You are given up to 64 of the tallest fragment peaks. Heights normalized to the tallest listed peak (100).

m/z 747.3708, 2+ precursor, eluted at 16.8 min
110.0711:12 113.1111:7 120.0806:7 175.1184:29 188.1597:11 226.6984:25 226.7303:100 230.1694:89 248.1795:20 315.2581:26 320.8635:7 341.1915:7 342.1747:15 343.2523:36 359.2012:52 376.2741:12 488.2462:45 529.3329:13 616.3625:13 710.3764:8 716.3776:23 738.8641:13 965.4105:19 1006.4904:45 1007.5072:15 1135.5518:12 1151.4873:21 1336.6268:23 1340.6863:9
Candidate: [TMT6plex]-LWSSSTDEPSR 99%
PTMs: a TMT 6/10/11-plex tag on the N-terminus; Chemical formula: C61[13C]4H101N16[15N]O23; Monoisotopic mass: 1492.7361 Da; Mass error: -6.0 ppm; Share of listed intensity explained: 63%; Bonds covered: 6 of 10; Measured neutral mass: 1492.727 Da; Order not fixed by the main ion series: S4-D7, P9-S10
Interpreted peaks: {"y1": 175.1184, "y3": 359.2012, "y4": 488.2462, "y9": 965.4105, "y10": 1151.4873, "b1": 343.2523, "b2": 529.3329, "b3": 616.3625, "b7": 1006.4904, "b8": 1135.5518, "y3-H2O": 341.1915, "y3-NH3": 342.1747, "a1": 315.2581, "precursor-NH3(2+)": 738.8641, "tag ion": 230.1694, "b7 13C": 1007.5072}

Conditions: The sample originates from Arabidopsis thaliana. The sample: material: whole seedlings. The digest was prepared with trypsin. Spectra were acquired by HCD fragmentation; the instrument was Q Exactive.